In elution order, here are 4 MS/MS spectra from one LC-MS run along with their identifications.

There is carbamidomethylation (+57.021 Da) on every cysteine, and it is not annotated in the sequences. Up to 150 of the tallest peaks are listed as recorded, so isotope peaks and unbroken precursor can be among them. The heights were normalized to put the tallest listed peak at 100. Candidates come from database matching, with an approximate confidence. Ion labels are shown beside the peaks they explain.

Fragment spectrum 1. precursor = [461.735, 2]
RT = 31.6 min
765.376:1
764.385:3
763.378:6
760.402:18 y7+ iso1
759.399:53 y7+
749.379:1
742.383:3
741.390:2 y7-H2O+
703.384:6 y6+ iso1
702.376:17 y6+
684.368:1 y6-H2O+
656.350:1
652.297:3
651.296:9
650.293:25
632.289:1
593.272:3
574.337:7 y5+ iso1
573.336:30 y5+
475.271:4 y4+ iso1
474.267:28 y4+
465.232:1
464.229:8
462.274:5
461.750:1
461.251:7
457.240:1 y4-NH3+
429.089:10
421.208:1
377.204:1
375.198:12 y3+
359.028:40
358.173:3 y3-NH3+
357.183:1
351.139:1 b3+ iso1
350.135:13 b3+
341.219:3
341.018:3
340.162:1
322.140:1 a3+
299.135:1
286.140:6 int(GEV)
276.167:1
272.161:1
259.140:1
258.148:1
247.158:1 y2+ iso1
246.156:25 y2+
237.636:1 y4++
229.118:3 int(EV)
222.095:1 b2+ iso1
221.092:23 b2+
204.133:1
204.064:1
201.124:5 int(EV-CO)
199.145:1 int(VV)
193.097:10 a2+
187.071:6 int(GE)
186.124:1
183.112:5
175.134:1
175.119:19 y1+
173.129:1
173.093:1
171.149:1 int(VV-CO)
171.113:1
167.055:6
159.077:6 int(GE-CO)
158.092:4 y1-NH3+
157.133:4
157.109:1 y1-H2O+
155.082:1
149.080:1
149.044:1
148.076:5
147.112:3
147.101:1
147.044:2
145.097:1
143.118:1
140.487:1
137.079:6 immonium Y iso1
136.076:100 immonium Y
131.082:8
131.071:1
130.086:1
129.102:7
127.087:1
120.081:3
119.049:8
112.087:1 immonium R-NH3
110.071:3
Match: YGEVVEAR
Confidence in the match: high, 99%
Share of listed intensity explained: 66%; Bond coverage: 7 of 7; Precursor neutral mass: 921.455 Da

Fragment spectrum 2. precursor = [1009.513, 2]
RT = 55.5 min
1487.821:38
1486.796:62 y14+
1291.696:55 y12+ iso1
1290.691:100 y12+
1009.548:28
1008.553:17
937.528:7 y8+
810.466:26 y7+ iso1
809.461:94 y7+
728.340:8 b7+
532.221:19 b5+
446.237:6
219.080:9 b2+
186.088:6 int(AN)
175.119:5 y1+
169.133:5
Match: SMANQPVPNAAQPPNVNIR
Confidence in the match: fairly high, 90%
Share of listed intensity explained: 81%; Bond coverage: 6 of 18; Precursor neutral mass: 2017.011 Da

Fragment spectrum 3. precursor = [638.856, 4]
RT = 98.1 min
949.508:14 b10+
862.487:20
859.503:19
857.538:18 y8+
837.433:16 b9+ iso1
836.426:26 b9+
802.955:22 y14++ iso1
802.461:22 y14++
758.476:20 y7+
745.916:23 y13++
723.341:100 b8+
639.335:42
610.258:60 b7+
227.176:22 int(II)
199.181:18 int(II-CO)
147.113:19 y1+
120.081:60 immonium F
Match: AHTDAGGIILLFQDDKVSGLQLLK
Confidence in the match: fairly high, 90%
Share of listed intensity explained: 84%; Bond coverage: 8 of 23; Precursor neutral mass: 2551.395 Da

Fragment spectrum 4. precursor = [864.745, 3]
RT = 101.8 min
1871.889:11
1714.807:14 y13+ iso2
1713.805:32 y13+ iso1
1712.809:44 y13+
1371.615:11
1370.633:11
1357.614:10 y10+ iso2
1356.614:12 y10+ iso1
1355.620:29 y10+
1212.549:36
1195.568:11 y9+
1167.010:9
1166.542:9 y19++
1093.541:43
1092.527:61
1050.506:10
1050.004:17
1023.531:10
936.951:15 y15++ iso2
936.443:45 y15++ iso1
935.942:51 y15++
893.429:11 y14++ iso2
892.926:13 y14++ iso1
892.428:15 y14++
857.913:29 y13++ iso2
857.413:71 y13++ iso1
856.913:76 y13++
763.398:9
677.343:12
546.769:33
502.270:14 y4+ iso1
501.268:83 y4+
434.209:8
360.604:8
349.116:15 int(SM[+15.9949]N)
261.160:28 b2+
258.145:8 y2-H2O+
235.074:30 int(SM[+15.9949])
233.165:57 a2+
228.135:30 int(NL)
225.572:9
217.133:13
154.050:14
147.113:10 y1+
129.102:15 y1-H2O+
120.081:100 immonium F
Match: IFSM[+15.9949]NLSAPFICEFFRDPQEK
Confidence in the match: fairly high, 90%
Share of listed intensity explained: 73%; Bond coverage: 8 of 20; Precursor neutral mass: 2591.213 Da

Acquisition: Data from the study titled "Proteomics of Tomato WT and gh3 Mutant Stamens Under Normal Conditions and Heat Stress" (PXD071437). Sample from Solanum lycopersicum. Digest: trypsin. Instrument | Q Exactive.